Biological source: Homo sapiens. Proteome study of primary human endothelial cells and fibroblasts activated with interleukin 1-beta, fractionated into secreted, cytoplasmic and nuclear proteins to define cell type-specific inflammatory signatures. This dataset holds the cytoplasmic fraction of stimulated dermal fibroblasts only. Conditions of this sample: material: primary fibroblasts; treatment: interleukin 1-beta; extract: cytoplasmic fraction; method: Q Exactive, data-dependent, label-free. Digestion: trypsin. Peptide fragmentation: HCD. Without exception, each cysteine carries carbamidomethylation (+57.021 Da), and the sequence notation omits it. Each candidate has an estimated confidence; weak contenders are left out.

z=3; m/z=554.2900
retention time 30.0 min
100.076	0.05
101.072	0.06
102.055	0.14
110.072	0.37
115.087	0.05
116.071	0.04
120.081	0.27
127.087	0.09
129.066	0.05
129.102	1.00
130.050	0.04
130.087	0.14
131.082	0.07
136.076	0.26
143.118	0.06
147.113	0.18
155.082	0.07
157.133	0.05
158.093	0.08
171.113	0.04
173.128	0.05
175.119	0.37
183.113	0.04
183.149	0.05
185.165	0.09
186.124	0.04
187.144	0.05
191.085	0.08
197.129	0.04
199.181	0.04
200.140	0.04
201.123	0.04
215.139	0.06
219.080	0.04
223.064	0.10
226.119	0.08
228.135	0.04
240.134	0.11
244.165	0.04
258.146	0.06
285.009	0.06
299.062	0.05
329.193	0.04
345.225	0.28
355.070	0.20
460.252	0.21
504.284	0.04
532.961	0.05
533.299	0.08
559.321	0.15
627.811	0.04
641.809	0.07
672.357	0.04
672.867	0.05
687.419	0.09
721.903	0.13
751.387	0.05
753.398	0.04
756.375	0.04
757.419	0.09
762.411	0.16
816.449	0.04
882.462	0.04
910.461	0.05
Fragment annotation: y1 at 175.119; y3 at 345.225; y4 at 460.252; y5 at 559.321; y6 at 687.419; y12(2+) at 721.903; y13(2+) at 757.419; b2 at 219.080; y1-NH3 at 158.093; b2-CH4SO at 155.082; b8-CH4SO at 910.461; a2 at 191.085; prec-CH4SO(3+) at 532.961; imm(E) at 102.055; prec-CH4SO(3+) isotope at 533.299
Interpretation: M(ox)AVERELEKVDAVR (0.90)
Modifications: oxidation on M1
Precursor mass error: -8.0 ppm
Precursor neutral mass: 1659.848 Da